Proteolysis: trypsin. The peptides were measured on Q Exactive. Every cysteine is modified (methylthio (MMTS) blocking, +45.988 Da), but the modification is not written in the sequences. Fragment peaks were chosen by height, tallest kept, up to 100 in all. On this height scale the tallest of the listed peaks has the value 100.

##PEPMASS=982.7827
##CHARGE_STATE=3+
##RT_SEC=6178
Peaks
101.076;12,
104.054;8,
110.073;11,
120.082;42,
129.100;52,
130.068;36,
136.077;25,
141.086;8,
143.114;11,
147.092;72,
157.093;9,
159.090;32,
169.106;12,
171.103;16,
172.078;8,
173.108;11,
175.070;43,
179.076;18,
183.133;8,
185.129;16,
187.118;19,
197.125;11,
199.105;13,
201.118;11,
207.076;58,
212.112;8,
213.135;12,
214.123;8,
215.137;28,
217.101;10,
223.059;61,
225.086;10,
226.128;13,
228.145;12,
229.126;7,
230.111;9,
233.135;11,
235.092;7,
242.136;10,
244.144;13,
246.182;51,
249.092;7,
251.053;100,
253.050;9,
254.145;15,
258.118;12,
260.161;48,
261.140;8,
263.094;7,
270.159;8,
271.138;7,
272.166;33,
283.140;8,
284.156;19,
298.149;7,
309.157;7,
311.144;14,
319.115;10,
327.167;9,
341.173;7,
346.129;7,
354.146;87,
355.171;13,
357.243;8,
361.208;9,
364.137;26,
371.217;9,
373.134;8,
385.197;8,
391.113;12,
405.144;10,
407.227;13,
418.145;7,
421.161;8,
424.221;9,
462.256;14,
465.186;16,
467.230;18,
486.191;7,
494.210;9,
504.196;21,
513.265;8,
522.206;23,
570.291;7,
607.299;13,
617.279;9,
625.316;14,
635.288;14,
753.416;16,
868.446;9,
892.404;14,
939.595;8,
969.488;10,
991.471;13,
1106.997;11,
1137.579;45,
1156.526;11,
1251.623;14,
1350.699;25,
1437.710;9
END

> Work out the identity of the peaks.
104.054 imm(M), 136.077 imm(Y), 159.090 imm(W), 223.059 a2, 246.182 y2, 251.053 b2, 271.138 VNG internal, 283.140 NPA internal, 346.129 b3-H2O, 361.208 y3, 364.137 b3, 405.144 GMDT internal, 421.161 CITG internal, 462.256 y4, 465.186 b4, 494.210 a5, 504.196 b5-H2O, 513.265 PATDK internal, 522.206 b5, 607.299 a6, 617.279 b6-H2O, 625.316 y5, 635.288 b6, 753.416 y6, 868.446 y7, 969.488 y8, 1106.997 y19++, 1137.579 y10, 1156.526 y20++, 1251.623 y11, 1437.710 y12

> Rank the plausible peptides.
#1 TCITGIVNGMDTQEWNPATDKYTDVK: almost certain

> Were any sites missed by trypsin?
Uncut after K21; total 1.

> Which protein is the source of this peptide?
Granule-bound starch synthase 1, chloroplastic/amyloplastic (WAXY, Q00775), residues 344 to 369; the same sequence is also encoded elsewhere (other genes: 2).

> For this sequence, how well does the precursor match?
Compared with the calculated m/z (982.7821), the error amounts to +0.6 ppm.